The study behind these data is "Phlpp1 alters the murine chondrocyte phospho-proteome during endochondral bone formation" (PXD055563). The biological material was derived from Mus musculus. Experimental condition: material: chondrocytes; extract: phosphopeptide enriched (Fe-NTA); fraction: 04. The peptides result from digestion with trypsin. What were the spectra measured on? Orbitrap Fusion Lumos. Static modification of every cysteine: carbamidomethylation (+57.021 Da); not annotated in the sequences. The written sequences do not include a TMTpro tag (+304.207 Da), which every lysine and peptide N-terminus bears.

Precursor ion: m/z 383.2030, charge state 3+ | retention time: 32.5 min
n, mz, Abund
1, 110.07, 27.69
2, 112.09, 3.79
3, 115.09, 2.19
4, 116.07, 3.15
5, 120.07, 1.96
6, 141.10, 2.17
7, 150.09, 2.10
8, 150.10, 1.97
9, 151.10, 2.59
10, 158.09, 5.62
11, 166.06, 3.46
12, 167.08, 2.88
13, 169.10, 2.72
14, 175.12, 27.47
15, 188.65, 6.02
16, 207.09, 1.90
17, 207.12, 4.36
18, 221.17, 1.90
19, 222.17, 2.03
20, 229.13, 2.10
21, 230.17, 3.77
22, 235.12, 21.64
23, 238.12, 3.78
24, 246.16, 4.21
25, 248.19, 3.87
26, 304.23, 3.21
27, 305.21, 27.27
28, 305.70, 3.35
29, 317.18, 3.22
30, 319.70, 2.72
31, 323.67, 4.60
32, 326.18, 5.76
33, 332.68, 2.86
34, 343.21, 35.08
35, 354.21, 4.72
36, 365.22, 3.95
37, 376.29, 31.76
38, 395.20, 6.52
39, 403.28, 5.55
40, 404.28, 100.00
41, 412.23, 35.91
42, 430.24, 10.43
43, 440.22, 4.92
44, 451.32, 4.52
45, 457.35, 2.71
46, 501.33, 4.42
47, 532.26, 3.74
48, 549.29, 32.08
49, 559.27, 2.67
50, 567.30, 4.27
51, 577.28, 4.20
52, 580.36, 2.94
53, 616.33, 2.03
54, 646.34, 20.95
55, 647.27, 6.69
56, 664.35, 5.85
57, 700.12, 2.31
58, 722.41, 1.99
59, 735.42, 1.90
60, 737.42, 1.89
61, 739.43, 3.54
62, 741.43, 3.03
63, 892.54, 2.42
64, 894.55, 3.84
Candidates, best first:
#1 VPHS(+79.97)PAR	99%
Modified residues: phosphorylation on S4
Molecular formula: C41[13C]7H80N13[15N]2O15P
Theoretical neutral mass: 1146.5871 Da
Precursor mass error: +0.0 ppm
Bonds covered: 6 of 6
From protein: Liprin-alpha 1 (Ppfia1, B8QI33)
Assignments: 110.07 = immonium H, 112.09 = immonium R-NH3, 141.10 = int(PA-CO), 158.09 = y(1)-NH3, 169.10 = int(PA), 175.12 = y(1), 207.12 = int(PH-CO), 229.13 = y(2)-NH3, 235.12 = int(PH), 246.16 = y(2), 305.21 = intact tag, 319.70 = b(3) 2+, 323.67 = y(6)-H3PO4 2+, 326.18 = y(3)-NH3, 343.21 = y(3), 354.21 = b(4)-H3PO4 2+, 376.29 = a(1), 404.28 = b(1), 412.23 = y(4)-H3PO4, 501.33 = b(2), 549.29 = y(5)-H3PO4, 646.34 = y(6)-H3PO4, 647.27 = y(5)